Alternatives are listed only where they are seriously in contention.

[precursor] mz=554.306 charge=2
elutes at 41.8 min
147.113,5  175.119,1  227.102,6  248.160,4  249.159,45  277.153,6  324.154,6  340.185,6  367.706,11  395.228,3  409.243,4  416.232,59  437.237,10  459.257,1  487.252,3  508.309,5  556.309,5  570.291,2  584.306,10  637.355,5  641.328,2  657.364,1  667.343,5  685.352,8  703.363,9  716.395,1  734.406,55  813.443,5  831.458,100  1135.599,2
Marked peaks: 147.113 = y1 | 248.160 = y2 | 395.228 = y3 | 508.309 = y4 | 637.355 = y5 | 734.406 = y6 | 367.706 = y6++ | 831.458 = y7 | 416.232 = y7++ | 277.153 = b2 | 716.395 = y6-H2O | 813.443 = y7-H2O | 249.159 = a2 | 227.102 = PE internal | 324.154 = PPE internal | 340.185 = PEL internal | 437.237 = IPPE internal | 487.252 = PELF internal | 584.306 = PPELF internal | 685.352 = PPELFT internal
Putative peptide: YIPPELFTK (near certain, 99%)
PTMs: none
Theoretical neutral mass: 1106.6012 Da
Intensity explained: 92%
Observed mass: 1106.597 Da
Stretches of unproven order: Y1-I2

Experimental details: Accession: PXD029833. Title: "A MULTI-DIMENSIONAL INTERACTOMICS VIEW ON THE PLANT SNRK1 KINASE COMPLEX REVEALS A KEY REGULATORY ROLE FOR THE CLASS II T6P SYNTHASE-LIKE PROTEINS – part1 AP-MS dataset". The sample was prepared from Arabidopsis thaliana. Cleavage enzyme: trypsin.